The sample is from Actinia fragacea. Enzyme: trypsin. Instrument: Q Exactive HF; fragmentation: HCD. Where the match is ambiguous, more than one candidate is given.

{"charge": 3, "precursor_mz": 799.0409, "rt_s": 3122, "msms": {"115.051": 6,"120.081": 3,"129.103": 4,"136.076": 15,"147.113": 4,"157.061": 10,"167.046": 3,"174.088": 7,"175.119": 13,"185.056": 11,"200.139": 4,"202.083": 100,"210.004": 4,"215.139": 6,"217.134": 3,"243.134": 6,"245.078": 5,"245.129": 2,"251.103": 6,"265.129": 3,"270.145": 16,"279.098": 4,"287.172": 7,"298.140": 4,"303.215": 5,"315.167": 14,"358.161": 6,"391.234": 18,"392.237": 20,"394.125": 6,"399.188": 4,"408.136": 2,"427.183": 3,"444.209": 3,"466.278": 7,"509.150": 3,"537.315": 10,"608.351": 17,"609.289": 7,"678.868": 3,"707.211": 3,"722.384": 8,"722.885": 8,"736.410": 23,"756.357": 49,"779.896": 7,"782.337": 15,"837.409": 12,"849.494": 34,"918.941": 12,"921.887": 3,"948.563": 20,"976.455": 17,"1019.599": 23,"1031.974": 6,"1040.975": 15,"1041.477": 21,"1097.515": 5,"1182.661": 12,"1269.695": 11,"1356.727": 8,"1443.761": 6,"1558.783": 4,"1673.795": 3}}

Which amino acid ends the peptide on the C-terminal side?
Arginine (R)

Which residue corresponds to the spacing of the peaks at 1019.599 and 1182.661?
Gap of 163.062 observed, consistent with residue mass 163.063 for tyrosine (Y).

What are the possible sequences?
SNIEDYDDSSSYAVLQAAYKR - 0.99

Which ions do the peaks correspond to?
y1 (175.119) | y2 (303.215) | y3 (466.278) | y4 (537.315) | y5 (608.351) | y6 (736.410) | y7 (849.494) | y8 (948.563) | y9 (1019.599) | y10 (1182.661) | y11 (1269.695) | y12 (1356.727) | y12++ (678.868) | y13 (1443.761) | y13++ (722.384) | y14 (1558.783) | y14++ (779.896) | y15++ (837.409) | y16++ (918.941) | y17++ (976.455) | y18++ (1040.975) | y19++ (1097.515) | b2 (202.083) | b3 (315.167) | b4 (444.209) | y18-H2O++ (1031.974) | b2-NH3 (185.056) | b3-NH3 (298.140) | b4-NH3 (427.183) | a2 (174.088) | a3 (287.172) | internal IE-CO (215.139) | internal IE (243.134) | internal ED (245.078) | internal SY (251.103) | internal DY (279.098) | internal IED (358.161) | internal DYD (394.125) | internal DYDD (509.150) | immonium Y (136.076) | y13++ iso1 (722.885) | y18++ iso1 (1041.477)

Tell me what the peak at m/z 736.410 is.
m/z: 736.410 | Ion: y6 | Description: the last 6 residues (QAAYKR), charge 1+